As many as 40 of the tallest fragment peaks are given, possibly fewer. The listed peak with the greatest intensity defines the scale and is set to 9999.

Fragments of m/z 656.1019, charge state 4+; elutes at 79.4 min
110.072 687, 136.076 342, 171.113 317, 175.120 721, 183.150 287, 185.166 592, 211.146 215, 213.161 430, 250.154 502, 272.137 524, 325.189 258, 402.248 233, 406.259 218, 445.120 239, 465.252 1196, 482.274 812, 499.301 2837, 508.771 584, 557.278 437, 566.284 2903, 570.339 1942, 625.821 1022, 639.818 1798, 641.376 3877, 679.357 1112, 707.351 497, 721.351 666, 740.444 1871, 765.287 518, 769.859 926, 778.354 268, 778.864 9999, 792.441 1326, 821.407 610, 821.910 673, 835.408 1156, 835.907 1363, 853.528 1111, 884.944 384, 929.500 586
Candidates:
#1 (itraq8)-TGSEIHSDFYDIVLVAAPLNR, very high, 99%
Modifications: an iTRAQ 8-plex tag on the N-terminus
Monoisotopic mass: 2620.3804 Da
Precursor mass error: -0.7 ppm
Intensity explained: 92%
Cleavages seen: 17 of 20
Protein match: Prenylcysteine oxidase 1 (Pcyox1, Q99ML5)
Residues whose order the peaks leave open: G2-E4, L19-N20
Fragment annotation:
110.072 687 [Imm-H], 136.076 342 [Imm-Y], 171.113 317 [internal VA], 175.120 721 [y1], 183.150 287 [internal PL-CO], 185.166 592 [internal IV-CO], 211.146 215 [internal PL], 213.161 430 [internal IV], 250.154 502 [y4^2], 272.137 524 [y2-NH3], 325.189 258 [internal PLN], 402.248 233 [y3], 406.259 218 [b1], 445.120 239 [none], 465.252 1196 [b6^2], 482.274 812 [y4-NH3], 499.301 2837 [y4], 508.771 584 [b7^2], 557.278 437 [b8-H2O^2], 566.284 2903 [b8^2], 570.339 1942 [y5], 625.821 1022 [none], 639.818 1798 [b9^2], 641.376 3877 [y6], 679.357 1112 [b4], 707.351 497 [none], 721.351 666 [b10^2], 740.444 1871 [y7], 765.287 518 [none], 769.859 926 [b11-H2O^2], 778.354 268 [none], 778.864 9999 [b11^2], 792.441 1326 [b5], 821.407 610 [none], 821.910 673 [none], 835.408 1156 [b12^2], 835.907 1363 [b12^2 isotope], 853.528 1111 [y8], 884.944 384 [b13^2], 929.500 586 [b6]

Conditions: Source organism: Rattus rattus. Recorded for this sample: material: INS-1E insulinoma cells; strain: INS-1E. Cleavage enzyme: trypsin. Setup: LTQ Orbitrap Velos, HCD.